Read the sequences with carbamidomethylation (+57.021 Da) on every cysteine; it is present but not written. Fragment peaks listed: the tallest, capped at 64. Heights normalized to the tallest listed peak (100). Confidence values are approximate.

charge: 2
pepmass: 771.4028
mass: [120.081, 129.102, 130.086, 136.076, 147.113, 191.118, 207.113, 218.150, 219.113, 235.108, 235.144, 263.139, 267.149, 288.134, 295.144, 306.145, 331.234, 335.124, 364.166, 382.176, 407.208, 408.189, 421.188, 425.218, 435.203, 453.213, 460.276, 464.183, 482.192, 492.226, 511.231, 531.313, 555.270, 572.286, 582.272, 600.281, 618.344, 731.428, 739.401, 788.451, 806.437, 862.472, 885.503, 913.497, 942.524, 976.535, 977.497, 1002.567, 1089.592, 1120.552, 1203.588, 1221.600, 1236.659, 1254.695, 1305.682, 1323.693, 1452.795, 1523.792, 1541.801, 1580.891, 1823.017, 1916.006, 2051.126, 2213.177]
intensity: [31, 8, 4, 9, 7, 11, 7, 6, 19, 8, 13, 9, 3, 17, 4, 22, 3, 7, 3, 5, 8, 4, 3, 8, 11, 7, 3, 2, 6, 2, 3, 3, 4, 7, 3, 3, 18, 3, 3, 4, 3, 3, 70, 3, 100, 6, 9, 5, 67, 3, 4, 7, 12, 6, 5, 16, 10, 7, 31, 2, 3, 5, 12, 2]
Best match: FASFFGPGISAEIAK
ID confidence: 99%
Calculated mass: 1540.7926 Da
Precursor error: -1.0 ppm
Intensity explained: 76%
Cleavages seen: 13 of 14
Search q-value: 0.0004
Neutral mass: 1540.791 Da
Residues the ladder does not order: F1-A2
Marked peaks:
y1 +K	147.113
y2 +A	218.150
y3 +I	331.234
y4 +E	460.276
y5 +A	531.313
y6 +S	618.344
y7 +I	731.428
y8 +G	788.451
y9 +P	885.503
y10 +G	942.524
y11 +F	1089.592
y12 +F	1236.659
y13 +S	1323.693
b2 +FA	219.113
b3 +S	306.145
b4 +F	453.213
b5 +F	600.281
y1-H2O	129.102
y1-NH3	130.086
y13-H2O	1305.682
b3-H2O	288.134
b4-H2O	435.203
b5-H2O	582.272
a2	191.118
a4	425.218
a5	572.286
prec	1541.801
internal-SF-CO	207.113
internal-SF	235.108
internal-FF-CO	267.149
internal-FF	295.144
internal-SFF-H2O	364.166
internal-SFF	382.176
immonium F	120.081

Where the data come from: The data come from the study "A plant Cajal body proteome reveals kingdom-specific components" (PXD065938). The sample material stems from Nicotiana benthamiana. The study isolates plant Cajal bodies from Nicotiana benthamiana leaves by fluorescence-activated nuclei and particle sorting of coilin-GFP-labelled particles and profiles them by label-free proteomics against nuclear input and negative-control samples. TurboID proximity labelling with Cajal body proteins as baits, against free TurboID, complements the isolated proteome. The deposited runs are search-engine peak list partitions, each pooling spectra from all samples of one experiment. Experimental condition: material: leaf nuclear fractions and isolated Cajal bodies; extract: fluorescence-activated sorted nuclei and particles, crosslink reversed; method: label-free, Orbitrap Exploris 480, top20 HCD; pooled peak list. enzyme=trypsin. Charge deconvolution was applied to those fragments whose charge was readable.